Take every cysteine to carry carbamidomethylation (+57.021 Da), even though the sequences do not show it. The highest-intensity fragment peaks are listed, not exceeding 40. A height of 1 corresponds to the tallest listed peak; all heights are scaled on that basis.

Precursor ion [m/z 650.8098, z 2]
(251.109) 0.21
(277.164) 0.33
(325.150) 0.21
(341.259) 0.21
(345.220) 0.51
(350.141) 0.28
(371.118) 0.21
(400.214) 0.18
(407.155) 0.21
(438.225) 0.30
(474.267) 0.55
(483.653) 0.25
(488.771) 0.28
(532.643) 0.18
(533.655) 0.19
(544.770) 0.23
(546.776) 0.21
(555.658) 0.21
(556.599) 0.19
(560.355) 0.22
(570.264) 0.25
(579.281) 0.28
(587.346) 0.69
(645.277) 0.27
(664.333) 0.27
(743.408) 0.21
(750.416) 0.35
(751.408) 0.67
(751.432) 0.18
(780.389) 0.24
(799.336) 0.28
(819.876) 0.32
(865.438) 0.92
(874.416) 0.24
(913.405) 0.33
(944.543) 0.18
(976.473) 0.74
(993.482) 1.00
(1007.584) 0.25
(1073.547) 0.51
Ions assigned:
345.22,y3
407.16,internal YQD
474.27,y4
570.26,y9-NH3^2+
587.35,y5
750.42,y6
865.44,y7
976.47,y8-NH3
993.48,y8
Best hit: GSYQDYLEGLR (99%)
Modifications: none
Theoretical neutral mass: 1299.6095 Da
Bonds covered: 6 of 10
Species: Bos taurus
Precursor neutral mass: 1299.605 Da
Order taken from the database: G1-Y3, G9-R11

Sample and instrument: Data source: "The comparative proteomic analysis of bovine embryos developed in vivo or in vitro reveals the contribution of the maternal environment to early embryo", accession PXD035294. Species of origin: Bos taurus. The proteins underwent trypsin digestion. Source instrument: timsTOF.